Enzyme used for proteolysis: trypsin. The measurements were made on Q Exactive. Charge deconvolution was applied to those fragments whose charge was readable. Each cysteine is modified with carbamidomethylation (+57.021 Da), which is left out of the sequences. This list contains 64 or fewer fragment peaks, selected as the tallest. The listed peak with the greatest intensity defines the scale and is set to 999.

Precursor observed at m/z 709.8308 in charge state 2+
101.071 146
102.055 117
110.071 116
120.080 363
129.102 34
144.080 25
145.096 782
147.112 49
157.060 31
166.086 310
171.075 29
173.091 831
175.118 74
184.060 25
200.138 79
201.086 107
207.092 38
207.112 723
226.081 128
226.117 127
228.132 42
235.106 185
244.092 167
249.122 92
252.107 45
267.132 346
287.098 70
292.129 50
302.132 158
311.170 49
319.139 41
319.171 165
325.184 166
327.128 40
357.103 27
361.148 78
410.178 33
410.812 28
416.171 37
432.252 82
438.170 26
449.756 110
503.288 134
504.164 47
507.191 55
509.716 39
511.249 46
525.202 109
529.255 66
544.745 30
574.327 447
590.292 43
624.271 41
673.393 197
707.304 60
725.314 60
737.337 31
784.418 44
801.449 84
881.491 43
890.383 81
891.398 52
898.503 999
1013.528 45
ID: TAENLGENHSVTF
Match confidence: 0.99
Modified residues: none
Elemental formula: C60H91N17O23
Precursor error: -0.2 ppm
Bonds covered: 7 of 12
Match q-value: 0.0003
Neutral mass: 1417.647 Da
Stretches of unproven order: T1-A2, G6-N8, H9-V11
Assigned peaks:
* 102.055 = E immonium
* 110.071 = H immonium
* 120.080 = F immonium
* 145.096 = a2
* 166.086 = y1
* 173.091 = b2
* 249.122 = y2-18
* 267.132 = y2
* 302.132 = b3
* 416.171 = b4
* 438.170 = int(GENH)
* 511.249 = b5-18
* 529.255 = b5
* 590.292 = y5
* 890.383 = y8